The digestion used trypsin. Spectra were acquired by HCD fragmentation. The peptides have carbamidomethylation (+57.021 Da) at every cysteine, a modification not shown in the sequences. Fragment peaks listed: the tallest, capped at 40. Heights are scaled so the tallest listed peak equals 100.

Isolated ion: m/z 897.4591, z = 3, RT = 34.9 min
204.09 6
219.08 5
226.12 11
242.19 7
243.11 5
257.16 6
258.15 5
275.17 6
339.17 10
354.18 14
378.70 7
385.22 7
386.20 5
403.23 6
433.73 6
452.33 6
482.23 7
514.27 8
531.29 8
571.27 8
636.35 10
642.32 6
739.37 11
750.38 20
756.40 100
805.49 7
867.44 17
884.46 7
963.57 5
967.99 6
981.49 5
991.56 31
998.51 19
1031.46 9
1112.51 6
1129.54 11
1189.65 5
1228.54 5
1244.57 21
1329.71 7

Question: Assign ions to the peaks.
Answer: y_2 275.17, y_3 403.23, y_4 531.29, y_6 756.40, y_6^2+ 378.70, y_7 884.46, y_8 998.51, y_9 1129.54, y_10 1244.57, b_2 242.19, b_4 452.33, b_8 805.49, b_10 991.56, b_12 1189.65, b_19^2+ 967.99, y_2-H2O 257.16, y_2-NH3 258.15, y_3-H2O 385.22, y_3-NH3 386.20, y_4-NH3 514.27, y_5-NH3 642.32, y_6-NH3 739.37, y_7-NH3 867.44, y_8-NH3 981.49, y_9-NH3 1112.51, b_14-H2O 1329.71, internal QP 226.12, internal NQ 243.11, internal QPQ 354.18, internal QPQQ 482.23, internal PTGTVD 571.27

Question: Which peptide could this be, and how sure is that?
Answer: {"KLPIGPAQGEPTGTVDMNQPQQQQK": "99%"}

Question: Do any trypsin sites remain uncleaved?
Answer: Missed sites: 1, after K1.